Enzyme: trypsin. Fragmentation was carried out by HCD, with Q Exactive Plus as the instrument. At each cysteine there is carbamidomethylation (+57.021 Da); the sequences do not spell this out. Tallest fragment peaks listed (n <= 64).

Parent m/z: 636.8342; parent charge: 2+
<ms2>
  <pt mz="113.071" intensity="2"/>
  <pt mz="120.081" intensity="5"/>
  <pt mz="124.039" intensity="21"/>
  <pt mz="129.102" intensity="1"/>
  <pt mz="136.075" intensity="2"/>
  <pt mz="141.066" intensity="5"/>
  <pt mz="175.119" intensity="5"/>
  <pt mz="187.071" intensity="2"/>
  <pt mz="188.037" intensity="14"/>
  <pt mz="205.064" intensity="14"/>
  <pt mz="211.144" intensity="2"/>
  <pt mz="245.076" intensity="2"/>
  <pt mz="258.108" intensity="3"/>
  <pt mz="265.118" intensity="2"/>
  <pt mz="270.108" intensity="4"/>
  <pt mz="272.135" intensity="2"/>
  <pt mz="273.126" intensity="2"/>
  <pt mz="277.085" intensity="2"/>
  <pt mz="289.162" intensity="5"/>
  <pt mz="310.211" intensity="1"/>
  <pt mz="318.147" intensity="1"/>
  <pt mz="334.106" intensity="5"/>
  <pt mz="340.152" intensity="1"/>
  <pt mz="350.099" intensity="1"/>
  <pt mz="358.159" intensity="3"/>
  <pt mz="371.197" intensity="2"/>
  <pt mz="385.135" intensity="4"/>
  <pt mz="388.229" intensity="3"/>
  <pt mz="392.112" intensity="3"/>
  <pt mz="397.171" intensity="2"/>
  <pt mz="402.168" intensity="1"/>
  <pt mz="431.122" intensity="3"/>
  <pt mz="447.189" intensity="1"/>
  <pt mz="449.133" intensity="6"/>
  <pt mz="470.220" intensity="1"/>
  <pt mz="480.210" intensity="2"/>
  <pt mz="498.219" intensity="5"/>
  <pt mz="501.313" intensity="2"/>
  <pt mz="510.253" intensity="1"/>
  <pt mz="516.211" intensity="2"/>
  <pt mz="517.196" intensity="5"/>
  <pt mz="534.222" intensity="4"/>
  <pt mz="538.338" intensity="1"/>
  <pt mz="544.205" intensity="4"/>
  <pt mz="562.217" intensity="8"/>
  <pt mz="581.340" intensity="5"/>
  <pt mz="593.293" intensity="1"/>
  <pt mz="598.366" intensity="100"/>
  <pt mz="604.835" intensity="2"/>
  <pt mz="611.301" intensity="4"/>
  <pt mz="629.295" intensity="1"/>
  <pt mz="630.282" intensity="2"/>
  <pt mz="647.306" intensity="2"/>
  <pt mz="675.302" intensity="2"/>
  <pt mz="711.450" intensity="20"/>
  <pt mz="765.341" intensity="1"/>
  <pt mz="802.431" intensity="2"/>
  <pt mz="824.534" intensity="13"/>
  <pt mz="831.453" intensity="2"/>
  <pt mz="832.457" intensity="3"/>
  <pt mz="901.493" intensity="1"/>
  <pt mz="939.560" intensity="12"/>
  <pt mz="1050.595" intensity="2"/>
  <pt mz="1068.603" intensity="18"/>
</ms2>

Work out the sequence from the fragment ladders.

With m/z 636.8342 and charge 2+, the precursor has a neutral mass of 1271.654 Da.

For the y series, read from the C-terminus and start from water plus a proton (19.018):
y1 175.119: +156.101 = R
y2 289.162: +114.043 = N
y3 388.229: +99.067 = V
y4 501.313: +113.084 = L/I
y5 598.366: +97.053 = P
y6 711.450: +113.084 = L/I
y7 824.534: +113.084 = L/I
y8 939.560: +115.026 = D
y9 1068.603: +129.043 = E
Gap between the last y ion and the whole peptide (MH+): 204.06 = tentatively G + M(+15.99), order unknown

b series from the N-terminal end, starting value H+ (1.007):
b2 205.064: +204.057 = tentatively G + M(+15.99), order unknown
b3 334.106: +129.042 = E
b4 449.133: +115.027 = D
b5 562.217: +113.084 = L/I
b6 675.302: +113.085 = L/I

Partial sequence: [204.057 Da]EDLLPLVNR. I and L are not distinguished.

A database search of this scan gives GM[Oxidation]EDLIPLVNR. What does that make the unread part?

GM[Oxidation] accounts for the 204.057 gap (calc. 204.057).
Its calculated mass is 1271.654 Da, and the precursor gives 1271.654.

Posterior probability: 99%
Assignments:
b2-CH4SO 141.07
y1 175.12
b2 205.06
int IP 211.14
int ED 245.08
b3-CH4SO 270.11
y2-NH3 272.14
int M[Oxidation]E 277.09
y2 289.16
int PLV 310.21
b3 334.11
int EDL-H2O 340.15
int EDL 358.16
b4-CH4SO 385.14
y3 388.23
int M[Oxidation]ED 392.11
b4-H2O 431.12
b4 449.13
b5-CH4SO 498.22
y4 501.31
a5 534.22
b5-H2O 544.21
b5 562.22
y5-NH3 581.34
y5 598.37
precursor-CH4SO++ 604.84
b6-CH4SO 611.30
a6 647.31
b6 675.30
y6 711.45
y7 824.53
y8 939.56
y9-H2O 1050.60
y9 1068.60